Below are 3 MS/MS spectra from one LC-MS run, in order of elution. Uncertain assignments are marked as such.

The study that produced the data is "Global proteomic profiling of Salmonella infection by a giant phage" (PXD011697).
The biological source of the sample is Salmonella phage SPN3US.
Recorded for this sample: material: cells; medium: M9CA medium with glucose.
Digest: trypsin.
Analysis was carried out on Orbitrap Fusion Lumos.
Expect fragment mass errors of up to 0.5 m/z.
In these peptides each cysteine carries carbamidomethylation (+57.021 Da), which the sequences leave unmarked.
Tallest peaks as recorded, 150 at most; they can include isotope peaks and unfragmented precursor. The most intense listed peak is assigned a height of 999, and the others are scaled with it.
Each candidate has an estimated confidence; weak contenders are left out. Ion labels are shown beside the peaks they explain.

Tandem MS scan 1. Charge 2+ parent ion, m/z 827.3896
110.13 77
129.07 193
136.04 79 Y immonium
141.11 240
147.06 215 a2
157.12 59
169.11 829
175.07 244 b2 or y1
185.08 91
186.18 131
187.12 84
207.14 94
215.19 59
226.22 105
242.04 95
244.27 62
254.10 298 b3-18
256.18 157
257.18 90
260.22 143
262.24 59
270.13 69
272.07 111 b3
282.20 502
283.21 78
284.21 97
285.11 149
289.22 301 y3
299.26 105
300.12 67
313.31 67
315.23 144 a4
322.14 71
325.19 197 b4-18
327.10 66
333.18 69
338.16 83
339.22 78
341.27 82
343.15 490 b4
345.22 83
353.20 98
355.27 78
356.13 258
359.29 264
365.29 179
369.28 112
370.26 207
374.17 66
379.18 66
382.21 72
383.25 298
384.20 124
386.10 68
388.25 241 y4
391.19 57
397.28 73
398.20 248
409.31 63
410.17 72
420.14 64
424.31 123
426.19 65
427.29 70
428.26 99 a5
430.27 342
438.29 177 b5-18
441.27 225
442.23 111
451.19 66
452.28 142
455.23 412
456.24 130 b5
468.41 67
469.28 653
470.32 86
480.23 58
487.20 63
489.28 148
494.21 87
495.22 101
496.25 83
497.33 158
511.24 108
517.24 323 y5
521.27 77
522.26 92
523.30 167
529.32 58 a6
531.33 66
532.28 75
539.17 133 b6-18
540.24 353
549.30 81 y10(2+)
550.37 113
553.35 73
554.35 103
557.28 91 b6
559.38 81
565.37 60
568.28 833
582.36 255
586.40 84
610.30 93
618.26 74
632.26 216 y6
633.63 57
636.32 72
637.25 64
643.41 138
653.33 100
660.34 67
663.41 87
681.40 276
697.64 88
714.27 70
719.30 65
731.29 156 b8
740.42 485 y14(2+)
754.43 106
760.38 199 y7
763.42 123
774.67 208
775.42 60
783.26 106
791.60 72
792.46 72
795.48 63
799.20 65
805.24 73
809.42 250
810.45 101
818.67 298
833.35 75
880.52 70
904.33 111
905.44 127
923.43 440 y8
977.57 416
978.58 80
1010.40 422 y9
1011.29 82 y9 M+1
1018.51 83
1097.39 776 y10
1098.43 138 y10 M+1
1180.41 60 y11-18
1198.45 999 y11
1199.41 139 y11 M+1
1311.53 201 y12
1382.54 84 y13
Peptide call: SSPALTSSYQN[+0.9840]EVGGR
Certainty: high, 95%
Elemental formula: C68H108N20O28 | Intensity explained: 33% | Bond coverage: 12 of 15 | Organism: Salmonella phage | Residues the ladder does not order: G14-R16

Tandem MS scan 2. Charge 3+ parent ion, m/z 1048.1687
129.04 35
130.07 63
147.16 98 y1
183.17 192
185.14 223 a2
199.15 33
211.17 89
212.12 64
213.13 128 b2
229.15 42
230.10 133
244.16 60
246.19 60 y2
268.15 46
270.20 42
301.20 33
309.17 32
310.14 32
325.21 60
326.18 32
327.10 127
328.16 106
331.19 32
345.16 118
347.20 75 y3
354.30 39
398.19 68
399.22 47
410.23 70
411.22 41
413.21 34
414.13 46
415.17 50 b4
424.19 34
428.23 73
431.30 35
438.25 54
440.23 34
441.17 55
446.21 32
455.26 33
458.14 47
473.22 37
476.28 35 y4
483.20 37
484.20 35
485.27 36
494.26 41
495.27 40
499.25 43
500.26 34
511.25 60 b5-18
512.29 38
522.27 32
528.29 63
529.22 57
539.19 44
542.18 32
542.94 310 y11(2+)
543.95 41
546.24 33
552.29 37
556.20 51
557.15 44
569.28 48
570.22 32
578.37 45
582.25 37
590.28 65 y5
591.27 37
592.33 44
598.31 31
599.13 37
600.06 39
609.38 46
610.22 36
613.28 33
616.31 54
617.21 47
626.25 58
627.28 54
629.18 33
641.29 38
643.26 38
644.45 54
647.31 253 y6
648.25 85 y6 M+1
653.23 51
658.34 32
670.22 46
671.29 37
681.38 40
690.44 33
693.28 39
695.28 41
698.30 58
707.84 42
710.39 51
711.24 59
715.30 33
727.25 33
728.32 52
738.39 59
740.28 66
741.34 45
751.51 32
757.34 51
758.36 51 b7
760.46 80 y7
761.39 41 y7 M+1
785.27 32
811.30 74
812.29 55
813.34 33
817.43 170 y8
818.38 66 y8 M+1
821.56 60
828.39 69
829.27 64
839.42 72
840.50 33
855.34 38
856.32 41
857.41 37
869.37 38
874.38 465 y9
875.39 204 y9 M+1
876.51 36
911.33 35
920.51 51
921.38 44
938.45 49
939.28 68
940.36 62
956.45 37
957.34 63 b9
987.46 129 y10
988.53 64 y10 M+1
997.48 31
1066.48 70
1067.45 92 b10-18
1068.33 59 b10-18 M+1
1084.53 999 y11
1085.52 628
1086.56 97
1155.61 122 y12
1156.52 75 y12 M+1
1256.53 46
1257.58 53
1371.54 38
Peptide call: IVDSNN[+0.9840]NAQQNNTQTQDTAPLGGLGNETVK
Certainty: moderate, 80%
Runners-up: IVDSNNN[+0.9840]AQQNNTQTQDTAPLGGLGNETVK - very low, 10%
Organism: Salmonella phage

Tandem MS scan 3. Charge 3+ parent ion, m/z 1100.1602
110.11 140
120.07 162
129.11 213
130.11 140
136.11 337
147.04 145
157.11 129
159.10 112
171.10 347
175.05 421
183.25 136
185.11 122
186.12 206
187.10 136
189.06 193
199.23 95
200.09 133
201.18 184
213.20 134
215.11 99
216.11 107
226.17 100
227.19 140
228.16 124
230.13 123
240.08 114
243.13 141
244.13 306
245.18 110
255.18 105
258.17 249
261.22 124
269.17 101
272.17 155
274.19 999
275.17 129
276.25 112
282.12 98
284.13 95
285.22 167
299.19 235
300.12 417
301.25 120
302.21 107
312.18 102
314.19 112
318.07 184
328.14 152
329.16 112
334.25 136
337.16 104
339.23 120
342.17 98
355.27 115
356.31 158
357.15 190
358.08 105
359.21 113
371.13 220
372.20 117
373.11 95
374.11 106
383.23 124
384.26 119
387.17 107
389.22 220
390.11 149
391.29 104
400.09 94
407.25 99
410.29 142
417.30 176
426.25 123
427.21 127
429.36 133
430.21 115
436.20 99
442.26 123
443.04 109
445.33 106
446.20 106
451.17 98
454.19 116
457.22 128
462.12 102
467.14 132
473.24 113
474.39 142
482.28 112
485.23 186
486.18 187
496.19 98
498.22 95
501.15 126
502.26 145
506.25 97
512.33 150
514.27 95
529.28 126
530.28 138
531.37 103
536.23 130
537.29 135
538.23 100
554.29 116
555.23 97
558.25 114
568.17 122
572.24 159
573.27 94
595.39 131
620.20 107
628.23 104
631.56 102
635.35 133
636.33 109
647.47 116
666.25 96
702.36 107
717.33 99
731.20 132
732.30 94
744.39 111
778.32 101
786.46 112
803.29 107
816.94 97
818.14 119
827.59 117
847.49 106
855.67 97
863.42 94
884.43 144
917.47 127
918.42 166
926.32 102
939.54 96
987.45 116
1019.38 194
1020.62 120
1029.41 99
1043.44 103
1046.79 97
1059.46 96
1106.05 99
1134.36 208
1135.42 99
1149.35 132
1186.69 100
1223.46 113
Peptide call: no confident match